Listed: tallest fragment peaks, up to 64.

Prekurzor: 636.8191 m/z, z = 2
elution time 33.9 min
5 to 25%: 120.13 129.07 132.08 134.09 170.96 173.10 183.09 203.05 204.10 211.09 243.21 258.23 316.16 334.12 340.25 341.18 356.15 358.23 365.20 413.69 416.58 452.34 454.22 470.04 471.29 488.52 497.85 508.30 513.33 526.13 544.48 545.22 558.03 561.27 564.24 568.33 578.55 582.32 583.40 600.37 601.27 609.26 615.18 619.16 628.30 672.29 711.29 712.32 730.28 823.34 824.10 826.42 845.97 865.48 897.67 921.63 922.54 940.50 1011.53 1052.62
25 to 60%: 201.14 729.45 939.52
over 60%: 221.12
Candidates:
1. QTQIEEPIISD - 99%
Molecular formula: C54H89N13O22
Bond coverage: 8 of 10
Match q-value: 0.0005
Protein's organism: Ruminiclostridium cellulolyticum
Measured neutral mass: 1271.624 Da
Labelled peaks:
134.09  y1
221.12  y2
334.12  y3
544.48  y5
358.23  b3
471.29  b4
600.37  b5
729.45  b6
826.42  b7
939.52  b8
1052.62  b9
316.16  y3-H2O
340.25  b3-H2O
341.18  b3-NH3
454.22  b4-NH3
582.32  b5-H2O
711.29  b6-H2O
730.28  b6 M+1
940.50  b8 M+1

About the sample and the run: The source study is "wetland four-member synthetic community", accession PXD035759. A four-species synthetic wetland community (cellulolytic fermenter, sulfate reducer, hydrogenotrophic and acetoclastic methanogens) was grown on cellulose for 7 days, with or without daily sulfate addition, to study cross-feeding and the response to sulfate intrusion. Sample details: organism: Ruminiclostridium cellulolyticum + Desulfovibrio vulgaris + Methanospirillum hungatei + Methanosaeta concilii; strain: H10 + Hildenborough + JF-1 + GP6; material: cells (quad-culture cell pellet); medium: modified VM medium with 10 g/L cellulose. The digesting enzyme was trypsin. Note that the data were acquired on LTQ Orbitrap Elite with HCD fragmentation. Fragment m/z values are accurate only to about 0.5.